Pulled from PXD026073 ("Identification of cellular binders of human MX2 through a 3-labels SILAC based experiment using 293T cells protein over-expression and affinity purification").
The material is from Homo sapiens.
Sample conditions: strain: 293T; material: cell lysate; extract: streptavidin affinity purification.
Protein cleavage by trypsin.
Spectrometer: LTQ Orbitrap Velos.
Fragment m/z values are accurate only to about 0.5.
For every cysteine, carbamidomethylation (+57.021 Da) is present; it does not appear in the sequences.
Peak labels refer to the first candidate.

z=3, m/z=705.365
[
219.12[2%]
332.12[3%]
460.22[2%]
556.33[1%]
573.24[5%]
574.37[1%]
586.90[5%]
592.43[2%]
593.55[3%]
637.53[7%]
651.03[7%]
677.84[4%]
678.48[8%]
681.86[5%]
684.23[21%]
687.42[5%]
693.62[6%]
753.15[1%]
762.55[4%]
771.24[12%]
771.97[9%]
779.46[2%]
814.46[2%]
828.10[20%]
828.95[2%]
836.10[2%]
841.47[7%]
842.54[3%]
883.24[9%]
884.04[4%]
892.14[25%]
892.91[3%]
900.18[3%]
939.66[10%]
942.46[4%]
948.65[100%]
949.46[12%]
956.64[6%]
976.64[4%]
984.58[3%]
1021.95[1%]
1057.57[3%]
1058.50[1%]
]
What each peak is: {"219.12": "b2", "332.12": "b3", "460.22": "b4", "586.90": "b10++", "593.55": "y9++", "637.53": "b11++", "651.03": "y10++", "678.48": "y5", "681.86": "y16+++", "771.24": "y12++", "814.46": "b7", "828.10": "y13++", "841.47": "y6", "842.54": "y6 isotope", "883.24": "y14-H2O++", "892.14": "y14++", "939.66": "y15-H2O++", "942.46": "y7", "948.65": "y15++", "984.58": "b16++"}
Ranked matches:
  AM(+15.99)LQLLQDKDTYSW(+31.99)LLK, fairly confident
Formula: C95H152N22O30S
Calculated mass: 2113.0765 Da
Matched intensity: 70%
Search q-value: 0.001
Protein: Interferon-induced GTP-binding protein Mx1 (MX1, P20591)
Protein positions: 615-631
Taxon: Homo sapiens
Observed mass: 2113.073 Da